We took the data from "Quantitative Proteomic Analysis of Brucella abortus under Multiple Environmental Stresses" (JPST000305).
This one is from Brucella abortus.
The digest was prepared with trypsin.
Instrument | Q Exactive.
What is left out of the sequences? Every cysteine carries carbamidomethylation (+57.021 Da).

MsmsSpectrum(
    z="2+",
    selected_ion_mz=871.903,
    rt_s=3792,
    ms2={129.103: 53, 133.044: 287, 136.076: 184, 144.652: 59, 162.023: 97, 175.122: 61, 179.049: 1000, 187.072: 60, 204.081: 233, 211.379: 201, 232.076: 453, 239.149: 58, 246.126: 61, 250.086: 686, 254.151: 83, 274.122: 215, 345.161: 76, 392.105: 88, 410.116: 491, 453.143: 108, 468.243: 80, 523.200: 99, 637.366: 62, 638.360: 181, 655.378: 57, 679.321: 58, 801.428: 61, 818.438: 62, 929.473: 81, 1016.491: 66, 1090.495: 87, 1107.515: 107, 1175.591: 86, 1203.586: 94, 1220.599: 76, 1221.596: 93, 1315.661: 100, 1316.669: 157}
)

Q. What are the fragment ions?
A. y1 +C (179.049), y2 +A (250.086), y3 +C (410.116), y4 +L (523.200), b6 (655.378), b7 +Y (818.438), b9 +EC (1107.515), b10 +I (1220.599), y2-H2O (232.076), y3-H2O (392.105), b2-H2O (239.149), b4-NH3 (468.243), b6-H2O (637.366), b8-H2O (929.473), b9-NH3 (1090.495), b11-H2O (1315.661), int. CI-CO (246.126), int. CI (274.122), int. LCA (345.161), int. YEC (453.143), immonium C(cam) (133.044), immonium Y (136.076), b10 iso1 (1221.596), b11-H2O iso1 (1316.669)

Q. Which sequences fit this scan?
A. QKLDGLYECILCAC [0.99]

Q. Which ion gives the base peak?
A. Assignment for m/z 179.049: y1, i.e. the last residue (C), charge 1+.